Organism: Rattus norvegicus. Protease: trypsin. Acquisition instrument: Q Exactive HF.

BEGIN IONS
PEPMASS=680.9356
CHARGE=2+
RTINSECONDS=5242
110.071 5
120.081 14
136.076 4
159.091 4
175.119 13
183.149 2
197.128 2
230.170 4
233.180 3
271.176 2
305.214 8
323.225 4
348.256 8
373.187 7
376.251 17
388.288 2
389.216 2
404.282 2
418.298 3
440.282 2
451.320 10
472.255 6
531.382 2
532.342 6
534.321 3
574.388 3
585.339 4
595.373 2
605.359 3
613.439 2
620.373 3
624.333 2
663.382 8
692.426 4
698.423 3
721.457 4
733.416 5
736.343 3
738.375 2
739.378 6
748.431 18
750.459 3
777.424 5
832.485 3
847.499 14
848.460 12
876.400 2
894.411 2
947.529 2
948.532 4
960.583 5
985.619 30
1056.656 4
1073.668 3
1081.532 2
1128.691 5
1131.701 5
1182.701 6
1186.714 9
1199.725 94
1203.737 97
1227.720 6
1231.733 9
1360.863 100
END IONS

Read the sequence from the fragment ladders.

Precursor m/z 680.9356 at 2+ works out to 1359.857 Da neutral mass.

From the C-terminus, the y series, with water plus one proton (19.018) as its origin:
y1 175.119: +156.101 = R
y? 613.439: +438.320 = an unresolved gap
y? 985.619: +372.180 = an unresolved gap
MH+ minus the last y ion: 375.24 = A with the terminal +304.21

b ions, from the N-terminus, starting at a proton (1.007):
b1 376.251: +375.244 = A with the terminal +304.21
b3 620.373: +244.122 = a mass that would fit F + P, or L/I + M
b4 748.431: +128.058 = Q
b5 847.499: +99.068 = V
b6 960.583: +113.084 = L/I
b7 1073.668: +113.085 = L/I
Last b ion to MH+ minus water: 269.19 = a mass that would fit L/I + R

Joining the ladders at b 1073.668 and y 175.119: 113.08 = L/I

The steps fix [TMTpro]-A(244.122 Da)QVLLLR, where a mass stands for residues that they leave open. I and L are not distinguished.

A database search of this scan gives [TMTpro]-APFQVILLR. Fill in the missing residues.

The gap of 244.122 is PF, calculated 244.121.
Total: 1359.856 Da calculated, 1359.857 Da from the precursor.

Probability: 99%
Annotated peaks:
ion	m/z
y(1)	175.119
y(5)	613.439
y(8)	985.619
b(1)	376.251
b(3)	620.373
b(4)	748.431
b(5)	847.499
b(6)	960.583
b(7)	1073.668
y(2)-NH3	271.176
a(1)	348.256
parent	1360.863
int. PFQ	373.187
int. PFQV	472.255
int. PFQVI	585.339
int. PFQVIL	698.423
Imm-F	120.081
intact tag	305.214